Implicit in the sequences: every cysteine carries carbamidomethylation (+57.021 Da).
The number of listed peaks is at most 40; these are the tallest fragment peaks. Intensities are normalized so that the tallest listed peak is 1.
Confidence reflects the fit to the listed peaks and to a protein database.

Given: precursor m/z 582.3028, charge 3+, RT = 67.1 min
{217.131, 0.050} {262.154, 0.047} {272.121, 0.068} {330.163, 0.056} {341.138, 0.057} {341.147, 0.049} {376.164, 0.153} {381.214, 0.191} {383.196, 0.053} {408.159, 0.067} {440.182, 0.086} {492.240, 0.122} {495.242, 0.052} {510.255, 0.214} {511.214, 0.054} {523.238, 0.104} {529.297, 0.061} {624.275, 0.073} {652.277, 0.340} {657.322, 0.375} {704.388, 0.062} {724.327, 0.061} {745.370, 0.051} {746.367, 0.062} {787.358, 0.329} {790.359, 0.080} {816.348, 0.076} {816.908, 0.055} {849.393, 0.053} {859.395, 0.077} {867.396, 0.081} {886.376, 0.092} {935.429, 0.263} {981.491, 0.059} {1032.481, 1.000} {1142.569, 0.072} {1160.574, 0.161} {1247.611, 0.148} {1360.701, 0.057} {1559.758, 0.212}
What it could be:
#1 IAAELSKPFMFEYAK | 99%
PTMs: none
Elemental formula: C83H125N17O22S
Calculated monoisotopic mass: 1743.8906 Da
Intensity explained: 64%
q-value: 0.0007
Precursor neutral mass: 1743.887 Da
Order not shown by the fragments: I1-A3, F9-M10, Y13-K15
Matched peaks: 381.214 (y3), 510.255 (y4), 657.322 (y5), 935.429 (y7), 1032.481 (y8), 1160.574 (y9), 1247.611 (y10), 1360.701 (y11), 745.370 (y12^2), 492.240 (y4-18), 1142.569 (y9-18), 272.121 (int(AAE)), 330.163 (int(ELS)), 408.159 (int(MFE)), 440.182 (int(FEY)), 511.214 (int(FEYA)), 523.238 (int(PFMF)), 652.277 (int(PFMFE))

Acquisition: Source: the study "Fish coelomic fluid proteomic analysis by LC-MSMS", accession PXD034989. The enzyme used for digestion was trypsin. Mass spectrometer used: timsTOF Pro.